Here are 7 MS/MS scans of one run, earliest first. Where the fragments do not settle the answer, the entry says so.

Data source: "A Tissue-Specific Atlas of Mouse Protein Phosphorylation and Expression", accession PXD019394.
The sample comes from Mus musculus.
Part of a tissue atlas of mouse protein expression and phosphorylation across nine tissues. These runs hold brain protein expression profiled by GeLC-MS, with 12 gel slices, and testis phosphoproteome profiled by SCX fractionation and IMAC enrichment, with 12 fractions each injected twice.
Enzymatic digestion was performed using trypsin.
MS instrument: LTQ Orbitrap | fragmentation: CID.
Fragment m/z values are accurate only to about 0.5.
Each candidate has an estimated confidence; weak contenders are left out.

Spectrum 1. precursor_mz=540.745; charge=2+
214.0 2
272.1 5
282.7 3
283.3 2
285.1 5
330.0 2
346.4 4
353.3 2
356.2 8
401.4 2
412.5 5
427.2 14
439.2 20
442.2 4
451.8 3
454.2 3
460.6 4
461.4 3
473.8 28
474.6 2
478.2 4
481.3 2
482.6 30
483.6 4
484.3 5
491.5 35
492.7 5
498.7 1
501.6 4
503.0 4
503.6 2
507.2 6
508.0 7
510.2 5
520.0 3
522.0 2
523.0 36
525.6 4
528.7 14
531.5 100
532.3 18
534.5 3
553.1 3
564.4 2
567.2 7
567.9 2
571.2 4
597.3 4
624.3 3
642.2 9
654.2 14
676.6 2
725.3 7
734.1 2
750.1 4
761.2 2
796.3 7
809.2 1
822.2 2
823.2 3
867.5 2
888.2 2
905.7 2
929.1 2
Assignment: AAAAAAGSGT(ph)PR
Reliability: probable, 95%
Other possibilities: none close
Fragment assignments: 531.5 -> prec-H2O++, 491.5 -> prec-H3PO4++, 427.2 -> b6, 654.2 -> y6, 356.2 -> b5, 796.3 -> y8, 725.3 -> y7, 272.1 -> y2, 285.1 -> b4, 484.3 -> b7, 510.2 -> y4, 597.3 -> y5, 571.2 -> b8, 553.1 -> b8-H2O

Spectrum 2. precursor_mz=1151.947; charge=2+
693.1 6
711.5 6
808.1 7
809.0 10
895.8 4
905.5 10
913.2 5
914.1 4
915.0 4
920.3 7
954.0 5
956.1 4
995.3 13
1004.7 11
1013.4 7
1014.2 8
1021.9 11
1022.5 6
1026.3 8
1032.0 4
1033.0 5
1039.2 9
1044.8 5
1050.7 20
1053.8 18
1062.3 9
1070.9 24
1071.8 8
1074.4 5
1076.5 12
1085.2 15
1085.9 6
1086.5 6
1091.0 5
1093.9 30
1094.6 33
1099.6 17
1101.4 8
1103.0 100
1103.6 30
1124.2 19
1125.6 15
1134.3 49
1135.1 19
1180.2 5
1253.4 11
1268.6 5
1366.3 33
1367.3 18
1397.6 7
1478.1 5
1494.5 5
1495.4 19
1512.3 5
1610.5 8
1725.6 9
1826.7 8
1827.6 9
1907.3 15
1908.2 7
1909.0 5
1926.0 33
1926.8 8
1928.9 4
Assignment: RS(ph)GPSDEGEEEIEDDTVTNGS
Reliability: possible, 50%
Other possibilities: RSGPS(ph)DEGEEEIEDDTVTNGS (possible, 50%)
Fragment assignments, assuming the first: 1103.0 -> prec-H3PO4++, 1366.3 -> b12, 1070.9 -> b19++, 1495.4 -> b13, 1124.2 -> b10, 1367.3 -> b12 13C, 1099.6 -> b20++, 995.3 -> b9, 1253.4 -> b11, 1021.9 -> b19-H3PO4++, 809.0 -> b7, 1725.6 -> b15, 1026.3 -> b10-H3PO4, 1610.5 -> b14, 1826.7 -> b16, 1397.6 -> b13-H3PO4, 808.1 -> y8, 920.3 -> y9-NH3, 693.1 -> y7, 1268.6 -> b12-H3PO4, 1494.5 -> y14, 1928.9 -> b18-H3PO4

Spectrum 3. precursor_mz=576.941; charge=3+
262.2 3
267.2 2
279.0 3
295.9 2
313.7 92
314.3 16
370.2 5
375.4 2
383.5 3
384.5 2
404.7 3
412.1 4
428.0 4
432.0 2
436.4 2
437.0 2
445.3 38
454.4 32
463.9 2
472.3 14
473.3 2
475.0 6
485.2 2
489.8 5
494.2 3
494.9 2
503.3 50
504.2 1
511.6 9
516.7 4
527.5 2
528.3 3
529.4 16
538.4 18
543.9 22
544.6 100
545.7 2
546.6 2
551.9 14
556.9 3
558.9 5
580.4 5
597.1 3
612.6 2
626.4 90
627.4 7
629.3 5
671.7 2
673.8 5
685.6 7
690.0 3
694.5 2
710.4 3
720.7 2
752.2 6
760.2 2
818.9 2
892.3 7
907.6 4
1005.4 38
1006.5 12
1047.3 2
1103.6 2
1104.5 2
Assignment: LLRS(ph)SADS(ph)LPGPISR
Reliability: possible, 55%
Other possibilities: LLRSS(ph)ADS(ph)LPGPISR (possible, 40%)
Fragment assignments, assuming the first: 544.6 -> prec-H3PO4+++, 313.7 -> y6++, 626.4 -> y6, 503.3 -> b9-H3PO4++, 1005.4 -> b9-H3PO4, 529.4 -> y5, 472.3 -> y4, 551.9 -> b10-H3PO4++, 1006.5 -> b9-H3PO4 13C, 511.6 -> y9++, 892.3 -> b8-H3PO4, 685.6 -> b13-H3PO4++, 627.4 -> y6 13C, 370.2 -> y7++, 673.8 -> y12++, 580.4 -> b11-H3PO4++, 412.1 -> b7++, 383.5 -> b3, 262.2 -> y2, 404.7 -> y8-H3PO4++, 1103.6 -> b9, 473.3 -> y4 13C

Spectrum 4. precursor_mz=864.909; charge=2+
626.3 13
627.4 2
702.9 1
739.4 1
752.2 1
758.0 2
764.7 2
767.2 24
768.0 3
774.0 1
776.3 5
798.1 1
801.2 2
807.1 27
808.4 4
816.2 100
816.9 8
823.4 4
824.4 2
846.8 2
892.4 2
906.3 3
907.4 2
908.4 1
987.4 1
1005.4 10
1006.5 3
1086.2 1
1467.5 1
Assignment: LLRSS(ph)ADS(ph)LPGPISR
Reliability: possible, 45%
Other possibilities: LLRS(ph)SADS(ph)LPGPISR (possible, 45%)
Fragment assignments, assuming the first: 816.2 -> prec-H3PO4++, 626.3 -> y6, 1005.4 -> b9-H3PO4, 823.4 -> b7, 906.3 -> y8, 1006.5 -> b9-H3PO4 13C, 627.4 -> y6 13C, 824.4 -> b7 13C, 907.4 -> y8 13C, 892.4 -> b8-H3PO4

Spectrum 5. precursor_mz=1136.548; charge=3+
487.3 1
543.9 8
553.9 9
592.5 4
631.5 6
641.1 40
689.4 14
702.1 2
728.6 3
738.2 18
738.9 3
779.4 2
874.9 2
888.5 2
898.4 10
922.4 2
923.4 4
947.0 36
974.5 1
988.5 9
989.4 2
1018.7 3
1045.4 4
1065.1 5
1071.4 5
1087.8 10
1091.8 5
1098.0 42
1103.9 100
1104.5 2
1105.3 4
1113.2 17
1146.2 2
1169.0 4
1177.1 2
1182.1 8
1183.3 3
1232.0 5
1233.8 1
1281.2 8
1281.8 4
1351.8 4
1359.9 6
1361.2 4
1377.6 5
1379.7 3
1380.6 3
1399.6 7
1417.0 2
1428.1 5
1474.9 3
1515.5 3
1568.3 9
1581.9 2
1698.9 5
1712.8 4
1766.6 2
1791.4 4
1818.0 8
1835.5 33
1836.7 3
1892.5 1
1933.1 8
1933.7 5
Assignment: YSVHSIDTAATSTT(ph)PPGS(ph)PPPPPPLPEPPVLK
Reliability: likely, 75%
Other possibilities: YSVHSIDTAATST(ph)TPPGS(ph)PPPPPPLPEPPVLK (unlikely, 10%); YSVHSIDTAATS(ph)TTPPGS(ph)PPPPPPLPEPPVLK (unlikely, 10%)
Fragment assignments, assuming the first: 1103.9 -> prec-H3PO4+++, 641.1 -> y12++, 947.0 -> y18++, 738.2 -> y14++, 1113.2 -> b21++, 689.4 -> y13++, 898.4 -> y17++ or y18-H3PO4++, 1087.8 -> y20++, 988.5 -> y19-H3PO4++, 543.9 -> y10++, 1182.1 -> y22++, 1359.9 -> y13-H2O, 1933.7 -> b18, 1698.9 -> y16, 592.5 -> y11++, 1045.4 -> b10, 1361.2 -> y26++, 1474.9 -> y14, 1515.5 -> b14, 1766.6 -> b17, 779.4 -> y7, 487.3 -> b4, 974.5 -> b9

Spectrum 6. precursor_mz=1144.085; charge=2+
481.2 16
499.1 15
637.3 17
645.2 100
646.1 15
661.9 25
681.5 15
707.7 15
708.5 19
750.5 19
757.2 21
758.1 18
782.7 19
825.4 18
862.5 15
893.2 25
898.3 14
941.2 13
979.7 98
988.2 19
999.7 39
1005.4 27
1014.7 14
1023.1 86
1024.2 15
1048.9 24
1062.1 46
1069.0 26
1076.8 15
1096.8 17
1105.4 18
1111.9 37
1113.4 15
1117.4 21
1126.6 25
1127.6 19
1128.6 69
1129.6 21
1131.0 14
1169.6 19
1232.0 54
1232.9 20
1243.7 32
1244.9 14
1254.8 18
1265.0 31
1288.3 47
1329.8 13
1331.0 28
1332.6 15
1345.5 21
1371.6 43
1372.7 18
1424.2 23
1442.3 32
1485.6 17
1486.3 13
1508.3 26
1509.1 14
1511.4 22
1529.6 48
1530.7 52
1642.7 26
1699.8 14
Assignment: (ac)-AESPAFLSAKDEGSFAYLTIK
Reliability: confident, 99%
Other possibilities: none close
Fragment assignments: 645.2 -> b6, 979.7 -> y18++, 1023.1 -> y19++, 1128.6 -> y10, 1530.7 -> y14 13C, 1529.6 -> y14, 1288.3 -> b12, 1371.6 -> y12, 1243.7 -> y11, 1442.3 -> y13, 1642.7 -> y15, 1345.5 -> b13, 1129.6 -> y10 13C, 1372.7 -> y12 13C, 637.3 -> y5, 646.1 -> b6 13C, 1244.9 -> y11 13C, 898.3 -> b9-H2O

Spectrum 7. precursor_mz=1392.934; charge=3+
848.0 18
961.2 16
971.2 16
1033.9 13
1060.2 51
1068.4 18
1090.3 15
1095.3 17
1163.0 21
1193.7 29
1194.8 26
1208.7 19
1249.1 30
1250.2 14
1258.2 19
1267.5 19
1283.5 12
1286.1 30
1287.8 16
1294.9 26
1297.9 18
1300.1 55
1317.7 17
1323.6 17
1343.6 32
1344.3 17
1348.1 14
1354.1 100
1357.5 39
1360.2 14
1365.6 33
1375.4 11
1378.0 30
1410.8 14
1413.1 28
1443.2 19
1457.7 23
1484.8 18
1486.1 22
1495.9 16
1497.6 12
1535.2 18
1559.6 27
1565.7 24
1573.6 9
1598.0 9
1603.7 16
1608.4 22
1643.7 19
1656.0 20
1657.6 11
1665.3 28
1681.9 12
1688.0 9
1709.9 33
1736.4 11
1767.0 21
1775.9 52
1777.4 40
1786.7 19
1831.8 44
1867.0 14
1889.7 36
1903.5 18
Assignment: DPSVDITQDLVDESEEERFDDMSS(ph)PGLELPSC(cam)ELSR
Reliability: possible, 60%
Other possibilities: DPSVDITQDLVDESEEERFDDMS(ph)SPGLELPSC(cam)ELSR (unlikely, 15%); DPSVDITQDLVDES(ph)EEERFDDMSSPGLELPSC(cam)ELSR (unlikely, 15%)
Fragment assignments, assuming the first: 1775.9 -> y30++, 1060.2 -> y18++, 1357.5 -> y12, 1889.7 -> y32++, 1559.6 -> b28-H3PO4++, 1643.7 -> b15, 1267.5 -> y21++, 1535.2 -> b27-H2O++, 1603.7 -> y27++, 1497.6 -> y25++ or b14-NH3, 1283.5 -> b22++ or y22-H3PO4++